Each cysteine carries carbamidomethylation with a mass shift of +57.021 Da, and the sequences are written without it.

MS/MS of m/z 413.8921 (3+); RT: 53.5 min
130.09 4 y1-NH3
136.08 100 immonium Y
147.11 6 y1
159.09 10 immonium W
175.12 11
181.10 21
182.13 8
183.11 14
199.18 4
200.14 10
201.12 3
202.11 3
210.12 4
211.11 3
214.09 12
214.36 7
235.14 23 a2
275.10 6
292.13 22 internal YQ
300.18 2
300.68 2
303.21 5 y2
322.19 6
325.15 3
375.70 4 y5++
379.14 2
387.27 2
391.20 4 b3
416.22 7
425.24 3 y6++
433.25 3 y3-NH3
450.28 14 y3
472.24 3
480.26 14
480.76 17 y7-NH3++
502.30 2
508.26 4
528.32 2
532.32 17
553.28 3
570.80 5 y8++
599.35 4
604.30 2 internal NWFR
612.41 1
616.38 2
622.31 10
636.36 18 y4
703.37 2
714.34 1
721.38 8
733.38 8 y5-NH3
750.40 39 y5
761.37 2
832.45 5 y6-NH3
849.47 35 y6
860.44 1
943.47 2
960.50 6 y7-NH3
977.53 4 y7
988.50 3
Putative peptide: VYQVNWFRK, probability 0.99
Error: -1.3 ppm
Intensity explained: 61%
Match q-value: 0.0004
Measured neutral mass: 1238.654 Da
Residues whose order the peaks leave open: none

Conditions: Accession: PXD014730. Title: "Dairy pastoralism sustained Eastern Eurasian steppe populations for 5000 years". Conditions of this sample: organism: Homo sapiens (ancient); material: dental calculus; extract: demineralized, SP3 protein extraction. The digesting enzyme was trypsin. Tandem mass spectra were obtained on Q Exactive.